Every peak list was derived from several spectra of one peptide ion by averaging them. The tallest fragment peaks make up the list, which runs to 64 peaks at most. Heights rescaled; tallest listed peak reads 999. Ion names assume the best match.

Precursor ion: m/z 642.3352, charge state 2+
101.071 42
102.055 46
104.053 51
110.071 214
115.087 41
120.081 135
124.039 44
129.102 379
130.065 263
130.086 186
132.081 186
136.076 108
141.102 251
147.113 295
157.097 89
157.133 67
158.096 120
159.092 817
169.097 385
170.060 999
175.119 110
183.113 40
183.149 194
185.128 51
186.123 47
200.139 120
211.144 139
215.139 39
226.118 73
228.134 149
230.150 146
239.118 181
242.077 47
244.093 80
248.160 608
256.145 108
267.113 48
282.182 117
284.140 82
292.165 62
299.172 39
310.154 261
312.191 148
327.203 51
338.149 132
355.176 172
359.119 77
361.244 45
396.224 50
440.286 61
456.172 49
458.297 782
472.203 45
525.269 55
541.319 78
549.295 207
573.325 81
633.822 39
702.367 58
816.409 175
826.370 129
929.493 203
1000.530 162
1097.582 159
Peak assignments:
m/z 147.113: y1
m/z 248.160: y2
m/z 361.244: y3
m/z 458.297: y4
m/z 573.325: y5
m/z 702.367: y6
m/z 816.409: y7
m/z 929.493: y8
m/z 1000.530: y9
m/z 1097.582: y10
m/z 549.295: y10 2+
m/z 284.140: b2
m/z 355.176: b3
m/z 826.370: b7
m/z 129.102: y1-H2O
m/z 130.086: y1-NH3
m/z 230.150: y2-H2O
m/z 440.286: y4-H2O
m/z 256.145: a2
m/z 633.822: precursor-NH3 2+
m/z 141.102: int PA-CO
m/z 157.133: int AL-CO
m/z 169.097: int PA
m/z 183.149: int PI-CO
m/z 185.128: int AL
m/z 200.139: int LN-CO
m/z 211.144: int PI
m/z 215.139: int IT
m/z 228.134: int LN
m/z 244.093: int NE
m/z 282.182: int PAL
m/z 299.172: int ALN
m/z 312.191: int PIT
m/z 359.119: int NED
m/z 396.224: int PALN
m/z 456.172: int NEDP
m/z 472.203: int LNED
m/z 525.269: int PALNE
m/z 102.055: imm. E
m/z 159.092: imm. W
Ranking:
#1 WPALNEDPITK	confident
Elemental formula: C59H90N14O18
Share of listed intensity explained: 67%
Order not shown by the fragments: none

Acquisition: The material is from Escherichia coli. Fragmentation technique: HCD.